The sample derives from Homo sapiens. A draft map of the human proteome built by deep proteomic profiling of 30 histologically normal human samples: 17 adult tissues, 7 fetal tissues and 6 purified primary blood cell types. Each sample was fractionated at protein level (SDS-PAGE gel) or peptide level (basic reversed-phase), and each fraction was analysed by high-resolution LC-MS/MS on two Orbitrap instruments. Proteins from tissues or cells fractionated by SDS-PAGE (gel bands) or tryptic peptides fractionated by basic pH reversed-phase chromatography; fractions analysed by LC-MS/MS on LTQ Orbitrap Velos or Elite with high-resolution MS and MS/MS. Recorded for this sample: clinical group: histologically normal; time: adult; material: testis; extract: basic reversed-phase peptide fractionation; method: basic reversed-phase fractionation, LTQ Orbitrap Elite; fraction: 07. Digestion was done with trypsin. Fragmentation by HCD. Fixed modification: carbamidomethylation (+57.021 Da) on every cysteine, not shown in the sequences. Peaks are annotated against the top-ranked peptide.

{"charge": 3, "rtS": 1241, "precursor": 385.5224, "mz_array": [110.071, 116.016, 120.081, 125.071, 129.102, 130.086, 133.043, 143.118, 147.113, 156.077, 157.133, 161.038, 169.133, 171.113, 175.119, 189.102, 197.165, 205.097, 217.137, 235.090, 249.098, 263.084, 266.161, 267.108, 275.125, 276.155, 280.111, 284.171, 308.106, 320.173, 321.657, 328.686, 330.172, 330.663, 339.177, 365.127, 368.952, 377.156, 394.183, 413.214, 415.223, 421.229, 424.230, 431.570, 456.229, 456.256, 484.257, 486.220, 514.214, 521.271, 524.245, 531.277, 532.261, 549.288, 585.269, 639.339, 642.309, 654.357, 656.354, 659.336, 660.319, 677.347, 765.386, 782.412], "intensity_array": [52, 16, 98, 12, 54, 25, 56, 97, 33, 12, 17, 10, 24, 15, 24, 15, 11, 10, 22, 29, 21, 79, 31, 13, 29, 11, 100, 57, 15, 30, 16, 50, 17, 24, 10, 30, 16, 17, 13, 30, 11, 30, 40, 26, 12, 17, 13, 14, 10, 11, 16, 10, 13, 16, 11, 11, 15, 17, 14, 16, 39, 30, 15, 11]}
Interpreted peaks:
- y1, 147.113
- y2, 284.171
- y3, 421.229
- y4, 549.288
- y5, 677.347
- y5^2+, 339.177
- y7^2+, 424.230
- b2, 308.106
- b3, 365.127
- y1-H2O, 129.102
- y1-NH3, 130.086
- y2-H2O, 266.161
- y4-H2O, 531.277
- y4-NH3, 532.261
- y5-NH3, 660.319
- y5-NH3^2+, 330.663
- a1, 133.043
- a2, 280.111
- int(GI-CO), 143.118
- int(GI), 171.113
- int(FG), 205.097
- int(HH), 275.125
- int(QQH), 394.183
- imm(H), 110.071
- imm(F), 120.081
Peptide candidates: {"CFGIQQHHK": 0.99}
Modified residues: only the fixed ones; Residues whose order the peaks leave open: C1-F2